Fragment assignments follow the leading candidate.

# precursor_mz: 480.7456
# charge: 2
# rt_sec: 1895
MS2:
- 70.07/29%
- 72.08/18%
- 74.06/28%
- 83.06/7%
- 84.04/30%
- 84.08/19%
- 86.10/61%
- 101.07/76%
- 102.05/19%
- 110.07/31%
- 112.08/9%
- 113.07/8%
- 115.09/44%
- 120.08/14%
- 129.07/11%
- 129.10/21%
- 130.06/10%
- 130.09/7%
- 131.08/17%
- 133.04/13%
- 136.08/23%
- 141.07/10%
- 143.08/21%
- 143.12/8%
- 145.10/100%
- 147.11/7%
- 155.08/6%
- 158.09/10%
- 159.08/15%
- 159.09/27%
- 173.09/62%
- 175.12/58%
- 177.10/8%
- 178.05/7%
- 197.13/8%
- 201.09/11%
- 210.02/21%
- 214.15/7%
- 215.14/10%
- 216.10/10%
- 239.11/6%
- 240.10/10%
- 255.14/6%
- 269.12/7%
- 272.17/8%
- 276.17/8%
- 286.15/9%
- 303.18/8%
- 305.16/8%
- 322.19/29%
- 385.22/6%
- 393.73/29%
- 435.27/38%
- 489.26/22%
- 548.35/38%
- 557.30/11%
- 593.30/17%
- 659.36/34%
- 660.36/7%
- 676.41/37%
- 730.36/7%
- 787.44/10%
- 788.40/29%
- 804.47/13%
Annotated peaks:
a1	74.06
imm(E-H2O)	84.04
imm(L/I)	86.10
imm(Q)	101.07
imm(E)	102.05
a2	145.10
b2-H2O	155.08
y1-NH3	158.09
imm(W)	159.09
b2	173.09
y1	175.12
y2-NH3	286.15
y2	303.18
y3	489.26
y5	659.36
y6	788.40
Candidate: TAEGIWQR
P(correct): 99%
Elemental formula: C42H65N13O13 | Precursor error: -6.1 ppm | Intensity explained: 45% | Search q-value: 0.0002 | Protein: Putative Response regulator, CheY-like (NITMOv2_2130, A0A0K2GD68)

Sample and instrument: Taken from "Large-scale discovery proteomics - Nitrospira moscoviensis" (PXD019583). The sample is from Nitrospira moscoviensis. Sample details: run type: fraction series; strain: M-1; genome: NZ_CP011801.1; material: cells; medium: NOB mineral salts medium with nitrite; setting: membrane bioreactor, steady state; extract: soluble protein fraction, high pH reversed-phase fractionated; fraction: high pH fraction 3. Digested with trypsin. Measured on Q Exactive.